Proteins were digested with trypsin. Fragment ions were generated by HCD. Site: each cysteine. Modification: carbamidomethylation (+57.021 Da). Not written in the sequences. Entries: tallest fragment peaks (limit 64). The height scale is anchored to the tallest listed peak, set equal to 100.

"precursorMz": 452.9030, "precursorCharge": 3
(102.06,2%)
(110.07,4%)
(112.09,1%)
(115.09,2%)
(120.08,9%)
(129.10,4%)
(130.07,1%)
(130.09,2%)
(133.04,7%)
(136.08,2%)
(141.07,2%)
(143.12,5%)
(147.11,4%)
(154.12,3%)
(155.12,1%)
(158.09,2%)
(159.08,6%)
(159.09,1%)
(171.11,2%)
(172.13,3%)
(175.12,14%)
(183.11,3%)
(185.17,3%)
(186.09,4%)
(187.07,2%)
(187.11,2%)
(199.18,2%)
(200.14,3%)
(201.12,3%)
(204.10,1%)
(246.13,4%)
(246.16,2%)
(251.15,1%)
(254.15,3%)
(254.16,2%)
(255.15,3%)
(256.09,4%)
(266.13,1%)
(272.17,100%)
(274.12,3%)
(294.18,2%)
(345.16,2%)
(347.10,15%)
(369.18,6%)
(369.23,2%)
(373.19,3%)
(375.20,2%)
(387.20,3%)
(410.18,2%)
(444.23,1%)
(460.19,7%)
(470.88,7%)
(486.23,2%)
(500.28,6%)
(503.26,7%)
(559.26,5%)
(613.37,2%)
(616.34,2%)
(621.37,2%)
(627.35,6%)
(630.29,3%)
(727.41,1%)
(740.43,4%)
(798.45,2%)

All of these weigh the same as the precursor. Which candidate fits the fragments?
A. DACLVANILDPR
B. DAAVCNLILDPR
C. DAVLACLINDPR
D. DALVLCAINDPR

A, sequence DACLVANILDPR.

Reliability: 0.99
Assigned peaks:
m/z 272.17: y2
m/z 347.10: b3
m/z 175.12: y1
m/z 460.19: b4
m/z 133.04: immonium C(cam)
m/z 159.08: a2
m/z 500.28: y4
m/z 559.26: b5
m/z 143.12: internal VA-CO
m/z 186.09: internal AN
m/z 246.13: internal CL-CO
m/z 255.15: y2-NH3
m/z 274.12: internal CL
m/z 387.20: y3
m/z 373.19: internal CLV
m/z 630.29: b6
m/z 187.07: b2
m/z 158.09: y1-NH3
m/z 171.11: internal VA
m/z 613.37: y5
m/z 345.16: internal ACL
m/z 798.45: y7
m/z 254.16: y2-H2O
m/z 444.23: internal ACLV
m/z 727.41: y6
m/z 112.09: immonium R-NH3